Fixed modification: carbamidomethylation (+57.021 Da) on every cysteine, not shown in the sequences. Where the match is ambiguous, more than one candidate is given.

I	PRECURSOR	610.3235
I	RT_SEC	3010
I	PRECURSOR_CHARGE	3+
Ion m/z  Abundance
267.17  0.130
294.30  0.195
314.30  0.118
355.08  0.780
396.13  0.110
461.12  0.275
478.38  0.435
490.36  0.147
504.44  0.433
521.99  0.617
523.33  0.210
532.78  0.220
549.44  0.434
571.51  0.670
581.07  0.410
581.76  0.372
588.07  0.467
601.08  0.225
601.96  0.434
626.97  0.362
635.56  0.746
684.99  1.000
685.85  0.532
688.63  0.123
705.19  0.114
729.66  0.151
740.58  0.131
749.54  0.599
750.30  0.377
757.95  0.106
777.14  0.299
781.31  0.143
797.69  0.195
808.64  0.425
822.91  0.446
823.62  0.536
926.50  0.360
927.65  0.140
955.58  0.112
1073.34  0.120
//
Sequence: SPFEVQVSPEAGAQKVR
Probability: 99%
Modifications: none; Elemental formula: C80H129N23O26; Calculated monoisotopic mass: 1827.9479 Da; Intensity explained: 41%; Cleavages seen: 9 of 16
Labelled peaks: {"y7": 729.66, "y9": 955.58, "y9²⁺": 478.38, "y10²⁺": 521.99, "y11²⁺": 571.51, "y12²⁺": 635.56, "y13²⁺": 684.99, "y14²⁺": 749.54, "y15²⁺": 822.91, "y16³⁺": 581.76, "b4": 461.12, "y14-H2O²⁺": 740.58}

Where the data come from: The runs appear to be MaxQuant result tables from an Orbitrap Elite acquisition labelled 'Sol', possibly a soluble fraction, numbered 2 to 6. Protease for the digest: trypsin. The fragment scans are low resolution (about ±0.5 m/z).